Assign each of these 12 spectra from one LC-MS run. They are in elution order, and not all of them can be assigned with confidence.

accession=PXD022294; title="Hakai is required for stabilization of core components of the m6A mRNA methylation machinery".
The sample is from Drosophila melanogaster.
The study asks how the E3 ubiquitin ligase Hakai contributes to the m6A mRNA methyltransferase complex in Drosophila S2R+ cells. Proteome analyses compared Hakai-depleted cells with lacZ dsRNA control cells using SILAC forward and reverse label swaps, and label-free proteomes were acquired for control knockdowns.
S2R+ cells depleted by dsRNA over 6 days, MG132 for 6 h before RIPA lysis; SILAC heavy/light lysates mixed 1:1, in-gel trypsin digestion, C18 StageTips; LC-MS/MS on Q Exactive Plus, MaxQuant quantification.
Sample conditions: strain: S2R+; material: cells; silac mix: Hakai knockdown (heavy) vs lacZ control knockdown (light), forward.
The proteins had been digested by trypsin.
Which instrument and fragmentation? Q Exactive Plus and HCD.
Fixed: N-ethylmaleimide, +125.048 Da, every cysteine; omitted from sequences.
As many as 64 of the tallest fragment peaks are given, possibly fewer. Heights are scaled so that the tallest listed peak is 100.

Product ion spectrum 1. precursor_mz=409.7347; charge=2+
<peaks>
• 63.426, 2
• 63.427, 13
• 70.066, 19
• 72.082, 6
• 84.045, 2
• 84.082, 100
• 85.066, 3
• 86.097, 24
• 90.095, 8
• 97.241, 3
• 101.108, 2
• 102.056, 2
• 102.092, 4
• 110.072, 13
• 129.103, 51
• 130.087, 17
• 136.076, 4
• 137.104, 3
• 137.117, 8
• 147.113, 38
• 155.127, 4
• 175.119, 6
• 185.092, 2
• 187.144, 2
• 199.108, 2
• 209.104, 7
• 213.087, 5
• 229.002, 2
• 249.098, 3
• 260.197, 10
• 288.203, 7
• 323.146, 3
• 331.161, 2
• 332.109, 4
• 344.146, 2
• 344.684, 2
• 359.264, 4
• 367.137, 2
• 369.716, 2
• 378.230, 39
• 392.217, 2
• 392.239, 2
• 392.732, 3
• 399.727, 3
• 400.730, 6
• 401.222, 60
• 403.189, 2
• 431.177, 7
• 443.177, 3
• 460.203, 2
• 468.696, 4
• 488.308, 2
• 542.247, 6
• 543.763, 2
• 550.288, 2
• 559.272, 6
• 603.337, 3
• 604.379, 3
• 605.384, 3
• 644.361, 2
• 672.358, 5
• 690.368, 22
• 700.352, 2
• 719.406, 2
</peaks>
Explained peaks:
147.11 y1 +K
260.20 y2 +I
359.26 y3 +V
488.31 y4 +E
603.34 y5 +D
690.37 y6 +S
331.16 b3 +KSD
460.20 b4 +E
559.27 b5 +V
672.36 b6 +I
129.10 y1-H2O
130.09 y1-NH3
199.11 b2-NH3
443.18 b4-NH3
542.25 b5-NH3
101.11 a1
644.36 a6
400.73 p-H2O²⁺
401.22 p-NH3²⁺
332.11 SDE internal
344.15 DEV internal
431.18 SDEV internal
72.08 imm V
84.05 imm E-H2O
84.08 imm K-NH3
86.10 imm L/I
102.06 imm E
Peptide: KSDEVIK
How sure: 99%
Modifications: none | Elemental formula: C35H63N9O13 | Intensity explained: 66% | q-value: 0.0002 | From protein: Carboxylic ester hydrolase (alpha-Est7, Q9VIB5) | Location: 532-538 | Residues whose order the peaks leave open: none

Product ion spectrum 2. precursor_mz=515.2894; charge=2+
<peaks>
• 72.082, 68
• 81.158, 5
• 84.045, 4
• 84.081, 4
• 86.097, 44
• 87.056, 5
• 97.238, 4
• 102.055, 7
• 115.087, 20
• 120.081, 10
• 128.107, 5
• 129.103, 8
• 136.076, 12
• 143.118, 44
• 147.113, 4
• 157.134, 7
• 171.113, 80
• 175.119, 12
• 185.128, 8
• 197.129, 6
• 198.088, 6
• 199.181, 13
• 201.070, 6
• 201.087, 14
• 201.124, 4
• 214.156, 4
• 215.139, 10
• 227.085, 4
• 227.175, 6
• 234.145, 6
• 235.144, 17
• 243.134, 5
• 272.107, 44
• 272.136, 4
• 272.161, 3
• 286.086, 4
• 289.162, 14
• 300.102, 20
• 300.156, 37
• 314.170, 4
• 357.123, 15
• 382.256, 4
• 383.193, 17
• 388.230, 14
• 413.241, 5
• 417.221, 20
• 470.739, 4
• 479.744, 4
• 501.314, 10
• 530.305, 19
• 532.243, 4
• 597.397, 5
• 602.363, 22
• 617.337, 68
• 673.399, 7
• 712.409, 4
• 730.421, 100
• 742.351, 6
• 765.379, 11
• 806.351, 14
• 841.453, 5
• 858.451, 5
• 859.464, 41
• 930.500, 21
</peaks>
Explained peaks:
175.12 y1 +R
289.16 y2 +N
417.22 y3 +Q
530.31 y4 +L
617.34 y5 +S
730.42 y6 +L
859.46 y7 +E
930.50 y8 +A
171.11 b2 +VA
300.16 b3 +E
413.24 b4 +L
272.14 y2-NH3
712.41 y6-H2O
841.45 y7-H2O
143.12 a2
272.16 a3
201.09 AE internal
201.12 LS internal
215.14 EL-CO internal
243.13 EL internal
314.17 AEL internal
72.08 imm V
84.05 imm E-H2O
86.10 imm L/I
87.06 imm N
102.06 imm E
Peptide: VAELSLQNR
How sure: 99%
Modifications: none | Elemental formula: C43H76N14O15 | Intensity explained: 64% | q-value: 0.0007 | From protein: LD35592p (Dmel\CG5439, Q9VK31) | Location: 371-379 | Residues whose order the peaks leave open: none
Likely interfering peptide: ACGATIVNR (2+, m/z 515.26): b2 300.10, b3 357.12, y3 388.23, y4 501.31, y5 602.36, y6 673.40

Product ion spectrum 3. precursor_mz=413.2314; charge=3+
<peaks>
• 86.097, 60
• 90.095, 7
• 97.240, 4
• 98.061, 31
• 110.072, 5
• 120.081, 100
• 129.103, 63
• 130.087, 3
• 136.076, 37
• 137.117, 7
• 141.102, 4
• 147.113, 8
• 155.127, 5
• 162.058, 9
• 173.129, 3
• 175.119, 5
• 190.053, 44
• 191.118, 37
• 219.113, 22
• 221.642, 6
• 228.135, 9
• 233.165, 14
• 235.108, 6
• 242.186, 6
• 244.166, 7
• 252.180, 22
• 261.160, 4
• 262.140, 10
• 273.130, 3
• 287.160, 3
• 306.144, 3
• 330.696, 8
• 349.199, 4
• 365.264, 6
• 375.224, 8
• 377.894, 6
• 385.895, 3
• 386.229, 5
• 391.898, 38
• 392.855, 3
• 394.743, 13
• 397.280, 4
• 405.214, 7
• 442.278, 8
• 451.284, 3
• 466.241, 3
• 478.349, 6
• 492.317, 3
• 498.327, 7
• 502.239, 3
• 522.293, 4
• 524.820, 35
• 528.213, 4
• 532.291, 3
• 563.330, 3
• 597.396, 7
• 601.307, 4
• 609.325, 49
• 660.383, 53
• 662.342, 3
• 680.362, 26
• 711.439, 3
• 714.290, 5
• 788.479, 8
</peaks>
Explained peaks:
147.11 y1 +K
244.17 y2 +P
563.33 y4 +YR
660.38 y5 +P
330.70 y5²⁺
788.48 y6 +K
394.74 y6²⁺
451.28 y7²⁺ +L
524.82 y8²⁺ +F
190.05 b1 +(+42.01)-M(+15.99)
129.10 y1-H2O
130.09 y1-NH3
386.23 y6-NH3²⁺
162.06 a1
391.90 p-CH4SO³⁺
233.17 FL-CO internal
242.19 LK internal
261.16 FL internal
86.10 imm L/I
120.08 imm F
136.08 imm Y
Peptide: (+42.01)-M(+15.99)FLKPYRPK
How sure: 99%
Modifications: acetylation on the N-terminus and oxidation on M1 | Elemental formula: C59H92N14O13S | Intensity explained: 58% | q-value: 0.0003 | From protein: Ligatin (eIF2D, Q9GU72) | Location: 1-9 | Residues whose order the peaks leave open: Y6-R7

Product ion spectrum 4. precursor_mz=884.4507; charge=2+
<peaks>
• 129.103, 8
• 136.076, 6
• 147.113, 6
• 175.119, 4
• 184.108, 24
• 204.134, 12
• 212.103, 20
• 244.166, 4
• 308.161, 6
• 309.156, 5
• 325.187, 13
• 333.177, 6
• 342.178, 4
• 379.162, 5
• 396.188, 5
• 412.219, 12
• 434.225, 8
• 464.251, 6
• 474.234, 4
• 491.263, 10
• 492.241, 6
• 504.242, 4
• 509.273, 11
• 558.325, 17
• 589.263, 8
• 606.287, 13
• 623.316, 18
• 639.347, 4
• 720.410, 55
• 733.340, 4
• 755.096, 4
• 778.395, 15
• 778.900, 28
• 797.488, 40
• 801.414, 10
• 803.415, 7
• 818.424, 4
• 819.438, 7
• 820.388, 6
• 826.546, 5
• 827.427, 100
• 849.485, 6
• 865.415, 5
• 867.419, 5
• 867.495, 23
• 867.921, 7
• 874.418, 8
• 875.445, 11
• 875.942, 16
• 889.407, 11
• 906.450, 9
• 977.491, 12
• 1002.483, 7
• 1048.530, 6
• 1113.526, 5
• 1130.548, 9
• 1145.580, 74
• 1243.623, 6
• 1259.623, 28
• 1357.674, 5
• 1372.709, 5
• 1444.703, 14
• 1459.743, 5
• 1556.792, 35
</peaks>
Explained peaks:
147.11 y1 +K
204.13 y2 +G
333.18 y3 +E
434.23 y4 +T
778.40 y8
906.45 y9 +Q
977.49 y10 +A
1048.53 y11 +A
1145.58 y12 +P
1259.62 y13 +N
1372.71 y14 +L
1459.74 y15 +S
1556.79 y16 +P
778.90 y16²⁺
827.43 y17²⁺ +P
212.10 b2 +NP
309.16 b3 +P
396.19 b4 +S
509.27 b5 +L
623.32 b6 +N
129.10 y1-H2O
818.42 y17-H2O²⁺
379.16 b4-NH3
491.26 b5-H2O
492.24 b5-NH3
606.29 b6-NH3
184.11 a2
875.45 p-H2O²⁺
875.94 p-NH3²⁺
325.19 LNP internal
412.22 PSLN internal
Peptide: NPPSLNPAAQGSSLTEGK
How sure: 99%
Modifications: none | Elemental formula: C74H122N22O28 | Intensity explained: 63% | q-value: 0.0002 | From protein: Eukaryotic translation initiation factor 5 (eIF5, Q9VXK6) | Location: 145-162 | Residues whose order the peaks leave open: G11-L14

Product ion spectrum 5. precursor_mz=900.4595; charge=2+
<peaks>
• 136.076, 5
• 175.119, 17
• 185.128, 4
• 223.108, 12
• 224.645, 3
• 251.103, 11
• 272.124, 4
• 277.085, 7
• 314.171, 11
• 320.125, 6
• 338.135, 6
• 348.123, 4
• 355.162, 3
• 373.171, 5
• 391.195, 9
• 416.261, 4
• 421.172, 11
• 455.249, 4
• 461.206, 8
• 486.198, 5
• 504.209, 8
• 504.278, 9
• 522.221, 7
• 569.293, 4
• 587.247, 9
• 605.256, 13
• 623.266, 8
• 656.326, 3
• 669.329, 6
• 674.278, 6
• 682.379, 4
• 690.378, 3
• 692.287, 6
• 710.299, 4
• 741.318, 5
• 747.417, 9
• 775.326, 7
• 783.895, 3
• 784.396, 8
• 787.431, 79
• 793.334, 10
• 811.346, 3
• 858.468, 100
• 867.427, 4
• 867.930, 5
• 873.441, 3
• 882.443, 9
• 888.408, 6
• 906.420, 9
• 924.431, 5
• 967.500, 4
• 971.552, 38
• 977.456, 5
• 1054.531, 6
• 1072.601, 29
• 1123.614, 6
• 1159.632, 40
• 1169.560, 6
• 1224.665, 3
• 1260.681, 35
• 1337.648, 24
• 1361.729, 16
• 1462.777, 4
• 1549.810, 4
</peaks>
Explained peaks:
175.12 y1 +R
391.20 y3 +TD
504.28 y4 +I
690.38 y6 +SV
787.43 y7 +P
858.47 y8 +A
971.55 y9 +I
1072.60 y10 +T
1159.63 y11 +S
1260.68 y12 +T
1361.73 y13 +T
1462.78 y14 +T
1549.81 y15 +S
251.10 b2 +SY
338.14 b3 +S
320.13 b3-H2O
421.17 b4-H2O
522.22 b5-H2O
623.27 b6-H2O
710.30 b7-H2O
811.35 b8-H2O
924.43 b9-H2O
223.11 a2
136.08 imm Y
Peptide: SYSTTTSTIAPSVITDR
How sure: 99%
Modifications: none | Elemental formula: C76H126N20O30 | Intensity explained: 65% | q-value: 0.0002 | Residues whose order the peaks leave open: S1-Y2, S12-V13, T15-D16
Likely interfering peptide: LAEM(+15.99)PADSGYPAYLGAR (2+, m/z 899.43): b2 185.13, b3 314.17, y4 416.26, b4 461.21, y7 747.42, y9 967.50, y10 1054.53, y11 1169.56, y13 1337.65

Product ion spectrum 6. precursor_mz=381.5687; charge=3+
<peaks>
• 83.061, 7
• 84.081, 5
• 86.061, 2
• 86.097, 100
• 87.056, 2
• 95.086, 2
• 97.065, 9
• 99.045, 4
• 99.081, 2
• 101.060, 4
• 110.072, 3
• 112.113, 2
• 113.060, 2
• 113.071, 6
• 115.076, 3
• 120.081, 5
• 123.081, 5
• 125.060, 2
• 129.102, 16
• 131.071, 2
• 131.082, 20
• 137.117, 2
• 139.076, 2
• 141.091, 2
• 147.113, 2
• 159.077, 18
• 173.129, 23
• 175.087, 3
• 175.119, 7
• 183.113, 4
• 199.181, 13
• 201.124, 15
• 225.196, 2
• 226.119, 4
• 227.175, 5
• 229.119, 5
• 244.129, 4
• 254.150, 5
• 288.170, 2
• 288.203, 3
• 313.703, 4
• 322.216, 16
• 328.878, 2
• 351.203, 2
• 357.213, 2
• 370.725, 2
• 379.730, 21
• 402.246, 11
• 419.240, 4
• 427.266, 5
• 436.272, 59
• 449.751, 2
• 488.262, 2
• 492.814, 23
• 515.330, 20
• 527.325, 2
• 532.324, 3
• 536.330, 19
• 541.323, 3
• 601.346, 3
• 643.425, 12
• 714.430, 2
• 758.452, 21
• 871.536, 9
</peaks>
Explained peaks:
175.12 y1 +R
288.20 y2 +I
402.25 y3 +N
515.33 y4 +L
643.43 y5 +K
322.22 y5²⁺
758.45 y6 +D
379.73 y6²⁺
871.54 y7 +L
436.27 y7²⁺
492.81 y8²⁺ +I
328.88 y8³⁺
536.33 y9²⁺ +S
159.08 b2 +AS
313.70 y5-NH3²⁺
370.73 y6-H2O²⁺
427.27 y7-H2O²⁺
527.33 y9-H2O²⁺
254.15 b3-H2O
131.08 a2
173.13 SI-CO internal
183.11 SI-H2O internal
199.18 IL-CO internal
201.12 SI internal
227.18 IL internal
229.12 LD internal
244.13 DK internal
357.21 LDK internal
84.08 imm K-NH3
86.10 imm L/I
87.06 imm N
Peptide: ASILDKLNIR
How sure: 99%
Modifications: none | Elemental formula: C50H91N15O15 | Intensity explained: 80% | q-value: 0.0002 | From protein: Actin-histidine N-methyltransferase (Setd3, Q9W3U1) | Location: 404-413 | Residues whose order the peaks leave open: none

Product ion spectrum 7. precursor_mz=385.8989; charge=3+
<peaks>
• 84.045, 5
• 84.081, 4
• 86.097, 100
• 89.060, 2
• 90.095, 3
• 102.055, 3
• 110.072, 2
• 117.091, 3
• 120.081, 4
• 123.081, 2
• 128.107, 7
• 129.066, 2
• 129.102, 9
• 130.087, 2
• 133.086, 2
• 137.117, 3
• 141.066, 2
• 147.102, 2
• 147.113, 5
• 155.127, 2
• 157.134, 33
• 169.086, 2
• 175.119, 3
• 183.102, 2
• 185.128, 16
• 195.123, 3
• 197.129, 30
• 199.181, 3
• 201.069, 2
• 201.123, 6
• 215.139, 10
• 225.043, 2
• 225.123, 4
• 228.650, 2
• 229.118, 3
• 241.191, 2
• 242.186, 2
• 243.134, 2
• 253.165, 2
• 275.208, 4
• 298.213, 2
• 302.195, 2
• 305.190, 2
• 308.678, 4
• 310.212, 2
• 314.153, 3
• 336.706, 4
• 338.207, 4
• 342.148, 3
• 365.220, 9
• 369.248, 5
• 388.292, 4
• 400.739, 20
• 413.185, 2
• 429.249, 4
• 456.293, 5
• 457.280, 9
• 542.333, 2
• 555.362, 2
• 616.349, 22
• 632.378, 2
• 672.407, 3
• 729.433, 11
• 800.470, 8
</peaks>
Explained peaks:
147.11 y1 +K
275.21 y2 +K
388.29 y3 +L
616.35 y4 +C
308.68 y4²⁺
729.43 y5 +I
365.22 y5²⁺
800.47 y6 +A
400.74 y6²⁺
457.28 y7²⁺ +L
305.19 y7³⁺
243.13 b2 +EL
129.10 y1-H2O
130.09 y1-NH3
225.12 b2-H2O
338.21 b3-H2O
102.06 a1
215.14 a2
157.13 LA-CO internal
185.13 LA internal
242.19 LK internal
298.21 LLA internal
314.15 IC-CO internal
342.15 IC internal
413.19 AIC internal
84.05 imm E-H2O
84.08 imm K-NH3
86.10 imm L/I
Peptide: ELLAICLKK
How sure: 99%
Modifications: only the fixed ones | Elemental formula: C53H94N12O14S | Intensity explained: 71% | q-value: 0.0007 | From protein: 60S ribosomal export protein NMD3 (Nmd3, Q9UB80) | Location: 87-95 | Residues whose order the peaks leave open: E1-L2

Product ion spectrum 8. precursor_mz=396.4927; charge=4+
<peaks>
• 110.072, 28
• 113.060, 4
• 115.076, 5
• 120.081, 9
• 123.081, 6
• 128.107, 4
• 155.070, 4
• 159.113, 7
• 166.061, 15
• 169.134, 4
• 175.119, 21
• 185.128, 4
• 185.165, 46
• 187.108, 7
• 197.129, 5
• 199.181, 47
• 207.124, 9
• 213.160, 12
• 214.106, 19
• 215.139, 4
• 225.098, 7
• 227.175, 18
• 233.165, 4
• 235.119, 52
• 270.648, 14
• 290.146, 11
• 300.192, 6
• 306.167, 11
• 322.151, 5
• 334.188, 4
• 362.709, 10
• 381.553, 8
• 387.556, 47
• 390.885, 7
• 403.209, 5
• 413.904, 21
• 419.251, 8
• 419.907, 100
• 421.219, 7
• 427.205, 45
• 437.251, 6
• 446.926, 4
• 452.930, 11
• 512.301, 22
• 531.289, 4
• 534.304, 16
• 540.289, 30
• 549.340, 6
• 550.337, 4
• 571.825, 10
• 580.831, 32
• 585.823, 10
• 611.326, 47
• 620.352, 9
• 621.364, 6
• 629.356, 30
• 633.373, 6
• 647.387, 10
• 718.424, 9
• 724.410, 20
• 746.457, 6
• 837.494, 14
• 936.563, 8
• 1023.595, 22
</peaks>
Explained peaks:
175.12 y1 +R
290.15 y2 +D
427.21 y3 +H
214.11 y3²⁺
540.29 y4 +L
270.65 y4²⁺
611.33 y5 +A
306.17 y5²⁺
724.41 y6 +L
362.71 y6²⁺
837.49 y7 +L
419.25 y7²⁺
936.56 y8 +V
1023.60 y9 +S
512.30 y9²⁺
580.83 y10²⁺ +H
387.56 y10³⁺
629.36 y11²⁺ +P
419.91 y11³⁺
452.93 y12³⁺ +V
227.18 b2 +IL
647.39 b6
746.46 b7 +V
571.83 y10-H2O²⁺
620.35 y11-H2O²⁺
199.18 a2
159.11 SV-CO internal
169.13 VP-CO internal
185.13 LA internal
185.17 LV-CO internal
187.11 SV internal
197.13 VP internal
207.12 PH-CO internal
213.16 LV internal
225.10 HS internal
235.12 PH internal
300.19 SVL internal
322.15 PHS internal
334.19 VPH internal
421.22 VPHS internal
437.25 HSVL internal
534.30 PHSVL internal
110.07 imm H
Peptide: ILVPHSVLLALHDR
How sure: 99%
Modifications: none | Elemental formula: C73H123N21O18 | Intensity explained: 85% | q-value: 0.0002 | From protein: Set1/Ash2 histone methyltransferase complex subunit ASH2 (ash2, Q94545) | Location: 303-316 | Residues whose order the peaks leave open: none

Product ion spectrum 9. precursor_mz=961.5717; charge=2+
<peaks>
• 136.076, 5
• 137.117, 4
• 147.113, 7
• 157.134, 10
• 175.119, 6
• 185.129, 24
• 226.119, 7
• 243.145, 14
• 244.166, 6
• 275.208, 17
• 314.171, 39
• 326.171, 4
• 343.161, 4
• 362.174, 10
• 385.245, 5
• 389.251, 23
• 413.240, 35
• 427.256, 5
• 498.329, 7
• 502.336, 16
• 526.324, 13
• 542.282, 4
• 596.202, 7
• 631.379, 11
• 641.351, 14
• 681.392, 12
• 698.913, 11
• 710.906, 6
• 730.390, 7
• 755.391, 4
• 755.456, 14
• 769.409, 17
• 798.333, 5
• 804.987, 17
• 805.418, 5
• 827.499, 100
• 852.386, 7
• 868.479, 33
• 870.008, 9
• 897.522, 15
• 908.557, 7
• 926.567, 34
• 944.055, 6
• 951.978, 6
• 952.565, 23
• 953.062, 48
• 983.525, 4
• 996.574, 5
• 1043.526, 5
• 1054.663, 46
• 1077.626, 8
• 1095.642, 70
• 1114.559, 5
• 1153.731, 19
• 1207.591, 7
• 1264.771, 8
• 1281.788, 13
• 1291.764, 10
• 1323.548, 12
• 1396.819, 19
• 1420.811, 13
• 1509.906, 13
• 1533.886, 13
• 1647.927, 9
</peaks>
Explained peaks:
147.11 y1 +K
275.21 y2 +K
389.25 y3 +N
502.34 y4 +I
631.38 y5 +E
827.50 y7 +PV
926.57 y8 +V
1054.66 y9 +K
1153.73 y10 +V
1281.79 y11 +Q
1396.82 y12 +D
698.91 y12²⁺
1509.91 y13 +L
755.46 y13²⁺
804.99 y14²⁺ +V
185.13 b2 +AL
314.17 b3 +E
413.24 b4 +V
526.32 b5 +L
641.35 b6 +D
769.41 b7 +Q
868.48 b8 +V
996.57 b9 +K
1095.64 b10 +V
1291.76 b12 +PV
1420.81 b13 +E
710.91 b13²⁺
1533.89 b14 +I
1647.93 b15 +N
908.56 y8-H2O
1264.77 y11-NH3
1077.63 b10-H2O
157.13 a2
385.25 a4
498.33 a5
952.57 p-H2O²⁺
953.06 p-NH3²⁺
243.15 NK internal
326.17 PVE internal
343.16 DQV internal
681.39 PVEINK internal
Peptide: ALEVLDQVKVPVEINKK
How sure: 99%
Modifications: none | Elemental formula: C87H152N22O26 | Intensity explained: 84% | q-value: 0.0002 | From protein: Chaperonin containing TCP1 subunit 6 (CCT6, Q9VXQ5) | Location: 130-146 | Residues whose order the peaks leave open: A1-L2, P11-V12

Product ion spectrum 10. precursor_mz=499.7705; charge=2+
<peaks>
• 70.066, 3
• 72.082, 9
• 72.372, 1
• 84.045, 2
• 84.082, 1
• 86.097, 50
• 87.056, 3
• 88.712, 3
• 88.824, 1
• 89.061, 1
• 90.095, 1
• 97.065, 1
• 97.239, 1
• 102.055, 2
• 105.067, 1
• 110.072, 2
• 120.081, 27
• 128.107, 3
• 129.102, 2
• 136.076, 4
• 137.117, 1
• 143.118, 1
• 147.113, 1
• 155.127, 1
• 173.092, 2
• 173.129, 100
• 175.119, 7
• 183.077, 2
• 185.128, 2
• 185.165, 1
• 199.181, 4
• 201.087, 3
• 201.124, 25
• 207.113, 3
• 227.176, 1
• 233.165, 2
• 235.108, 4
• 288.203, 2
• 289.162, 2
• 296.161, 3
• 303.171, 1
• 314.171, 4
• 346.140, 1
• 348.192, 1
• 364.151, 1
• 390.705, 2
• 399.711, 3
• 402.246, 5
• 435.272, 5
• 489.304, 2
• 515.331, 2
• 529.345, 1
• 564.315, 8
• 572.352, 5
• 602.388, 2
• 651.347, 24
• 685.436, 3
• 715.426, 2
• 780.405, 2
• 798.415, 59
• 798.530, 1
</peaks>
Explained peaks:
175.12 y1 +R
288.20 y2 +L
435.27 y3 +F
564.32 y4 +E
651.35 y5 +S
798.42 y6 +F
399.71 y6²⁺
201.12 b2 +SI
348.19 b3 +F
780.41 y6-H2O
390.71 y6-H2O²⁺
173.13 a2
207.11 FS-CO internal
235.11 FS internal
346.14 FSE-H2O internal
364.15 FSE internal
84.05 imm E-H2O
86.10 imm L/I
102.06 imm E
120.08 imm F
Peptide: SIFSEFLR
How sure: 99%
Modifications: none | Elemental formula: C47H71N11O13 | Intensity explained: 78% | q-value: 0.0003 | From protein: Conserved oligomeric Golgi complex subunit 8 (Cog8, Q9VKH0) | Location: 86-93 | Residues whose order the peaks leave open: S1-I2

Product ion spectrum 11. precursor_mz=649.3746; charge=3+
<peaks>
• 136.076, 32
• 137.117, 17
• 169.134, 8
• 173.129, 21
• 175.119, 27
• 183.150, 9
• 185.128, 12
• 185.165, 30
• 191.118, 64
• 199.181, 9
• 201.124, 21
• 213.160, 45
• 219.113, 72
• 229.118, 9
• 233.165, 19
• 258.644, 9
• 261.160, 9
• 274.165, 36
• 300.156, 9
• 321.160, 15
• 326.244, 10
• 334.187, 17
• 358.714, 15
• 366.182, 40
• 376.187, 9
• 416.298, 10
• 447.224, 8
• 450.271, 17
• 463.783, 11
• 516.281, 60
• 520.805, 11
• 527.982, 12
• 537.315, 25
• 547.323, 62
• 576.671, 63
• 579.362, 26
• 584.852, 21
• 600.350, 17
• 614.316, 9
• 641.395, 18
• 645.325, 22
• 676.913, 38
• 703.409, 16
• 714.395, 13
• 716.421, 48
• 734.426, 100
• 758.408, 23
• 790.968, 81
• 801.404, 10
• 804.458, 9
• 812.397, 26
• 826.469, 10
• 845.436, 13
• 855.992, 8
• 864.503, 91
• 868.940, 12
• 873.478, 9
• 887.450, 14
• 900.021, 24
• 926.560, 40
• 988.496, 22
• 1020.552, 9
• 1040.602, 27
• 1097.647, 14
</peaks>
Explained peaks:
175.12 y1 +R
416.30 y3 +LK
579.36 y4 +Y
716.42 y5 +H
358.71 y5²⁺
926.56 y7 +PL
463.78 y7²⁺
1040.60 y8 +N
520.81 y8²⁺
584.85 y9²⁺ +K
641.40 y10²⁺ +L
676.91 y11²⁺ +A
734.43 y12²⁺ +D
790.97 y13²⁺ +L
864.50 y14²⁺ +F
576.67 y14³⁺
900.02 y15²⁺ +A
600.35 y15³⁺
219.11 b2 +FA
366.18 b3 +F
1020.55 b9
855.99 y14-NH3²⁺
191.12 a2
185.13 AL internal
201.12 LD-CO internal
229.12 LD internal
233.17 FL-CO internal
261.16 FL internal
300.16 LDA internal
376.19 FLD internal
447.22 AFLD internal
136.08 imm Y
Peptide: FAFLDALKNPLHYLKR
How sure: 99%
Modifications: none | Elemental formula: C94H144N24O21 | Intensity explained: 61% | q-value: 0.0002 | From protein: ATPase family AAA domain-containing protein 3A homolog (bor, Q9VEX6) | Location: 297-312 | Residues whose order the peaks leave open: P10-L11, L14-K15

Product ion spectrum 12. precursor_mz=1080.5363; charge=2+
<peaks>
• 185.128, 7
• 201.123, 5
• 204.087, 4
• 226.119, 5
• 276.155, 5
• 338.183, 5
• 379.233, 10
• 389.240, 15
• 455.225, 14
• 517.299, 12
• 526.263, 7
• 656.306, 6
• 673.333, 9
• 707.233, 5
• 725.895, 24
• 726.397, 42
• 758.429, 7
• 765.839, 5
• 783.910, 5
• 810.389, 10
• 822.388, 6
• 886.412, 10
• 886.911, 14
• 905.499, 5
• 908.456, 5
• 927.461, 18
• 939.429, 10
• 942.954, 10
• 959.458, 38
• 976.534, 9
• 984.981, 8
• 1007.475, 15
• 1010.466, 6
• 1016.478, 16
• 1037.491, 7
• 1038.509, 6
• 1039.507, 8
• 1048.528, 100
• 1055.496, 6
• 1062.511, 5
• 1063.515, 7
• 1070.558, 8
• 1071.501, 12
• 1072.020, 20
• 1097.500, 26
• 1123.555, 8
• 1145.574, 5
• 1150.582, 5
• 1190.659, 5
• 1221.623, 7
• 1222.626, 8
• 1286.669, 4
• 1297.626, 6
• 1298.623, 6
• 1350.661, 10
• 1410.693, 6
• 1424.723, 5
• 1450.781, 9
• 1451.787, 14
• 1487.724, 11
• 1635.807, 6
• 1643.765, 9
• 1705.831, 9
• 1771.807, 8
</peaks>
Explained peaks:
276.16 y2 +EK
389.24 y3 +L
517.30 y4 +Q
908.46 y7 +M(+15.99)ML
1037.49 y8 +E
1150.58 y9 +I
1221.62 y10 +A
1350.66 y11 +E
1487.72 y12 +H
1705.83 y14 +AF
959.46 y16²⁺ +PD
1016.48 y17²⁺ +N
455.23 b4
526.26 b5 +A
673.33 b6 +F
810.39 b7 +H
939.43 b8 +E
1010.47 b9 +A
1123.56 b10 +I
765.84 b13²⁺ +EM(+15.99)M
1643.77 b14 +L
822.39 b14²⁺
1771.81 b15 +Q
886.41 b15²⁺
942.95 b16²⁺ +L
1007.48 b17²⁺ +E
1286.67 y11-CH4SO
927.46 y16-CH4SO²⁺
226.12 b2-NH3
656.31 b6-NH3
1048.53 p-CH4SO²⁺
1072.02 p-NH3²⁺
185.13 AI internal
886.91 b15²⁺ iso1
1222.63 y10 iso1
Peptide: KNPDAFHEAIEM(+15.99)MLQLEK
How sure: 45%
Runners-up: KNPDAFHEAIEMM(+15.99)LQLEK, probability 45%
The site of the modification is ambiguous.
From protein: GH11341p (Rpn5, Q9V3Z4) | Location: 35-52